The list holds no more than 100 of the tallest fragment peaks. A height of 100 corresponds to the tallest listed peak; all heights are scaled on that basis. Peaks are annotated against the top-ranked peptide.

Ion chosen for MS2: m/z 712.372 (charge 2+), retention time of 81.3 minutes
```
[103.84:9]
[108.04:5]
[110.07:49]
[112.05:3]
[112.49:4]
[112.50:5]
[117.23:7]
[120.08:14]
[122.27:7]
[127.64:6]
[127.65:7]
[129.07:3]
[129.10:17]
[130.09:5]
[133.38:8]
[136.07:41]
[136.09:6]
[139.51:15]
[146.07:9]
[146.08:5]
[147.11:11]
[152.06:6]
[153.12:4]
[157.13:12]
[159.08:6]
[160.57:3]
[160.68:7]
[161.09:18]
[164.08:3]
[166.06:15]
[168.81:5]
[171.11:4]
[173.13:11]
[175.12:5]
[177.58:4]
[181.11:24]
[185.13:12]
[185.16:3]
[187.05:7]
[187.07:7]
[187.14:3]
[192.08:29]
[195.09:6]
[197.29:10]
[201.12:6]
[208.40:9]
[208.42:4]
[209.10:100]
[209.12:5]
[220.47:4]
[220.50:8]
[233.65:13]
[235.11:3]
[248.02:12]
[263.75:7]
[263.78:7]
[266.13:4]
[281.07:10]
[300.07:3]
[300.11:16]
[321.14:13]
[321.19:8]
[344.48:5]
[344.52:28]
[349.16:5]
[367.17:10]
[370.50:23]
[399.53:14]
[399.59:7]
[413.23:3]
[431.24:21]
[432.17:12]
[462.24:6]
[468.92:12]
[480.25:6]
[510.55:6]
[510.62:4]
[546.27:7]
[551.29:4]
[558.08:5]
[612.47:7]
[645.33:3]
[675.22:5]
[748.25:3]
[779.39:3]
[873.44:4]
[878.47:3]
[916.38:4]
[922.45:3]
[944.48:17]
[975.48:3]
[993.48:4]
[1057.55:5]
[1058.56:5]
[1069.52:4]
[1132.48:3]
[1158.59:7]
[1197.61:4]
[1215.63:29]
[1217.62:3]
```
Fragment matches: 110.07 imm. H, 120.08 imm. F, 129.10 y1-H2O, 130.09 y1-NH3, 147.11 y1, 181.11 a2, 209.10 b2, 266.13 b3, 349.16 b4-H2O, 367.17 b4, 413.23 y3-H2O, 431.24 y3, 462.24 b5-H2O, 480.25 b5, 546.27 y4, 551.29 b6, 645.33 y5, 779.39 b8, 873.44 y7, 878.47 b9, 944.48 y8, 975.48 b10-H2O, 993.48 b10, 1057.55 y9, 1058.56 y9 isotope, 1158.59 y10, 1197.61 y11-H2O, 1215.63 y11
Sequence: AHGTIAEVVN[+0.9840]HFK (confidence 0.99)
Modified residues: deamidation on N10
Chemical formula: C64H98N18O19
Explained intensity: 39%
Bond coverage: 9 of 12
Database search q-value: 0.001
Observed mass: 1422.729 Da

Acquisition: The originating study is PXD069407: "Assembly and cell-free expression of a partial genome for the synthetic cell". Sample details: material: cell-free expression reaction (PURE system); time: 16 h at 37 °C; extract: tryptic digest. Proteolysis was carried out with trypsin. The experiment used Q Exactive as its mass spectrometer.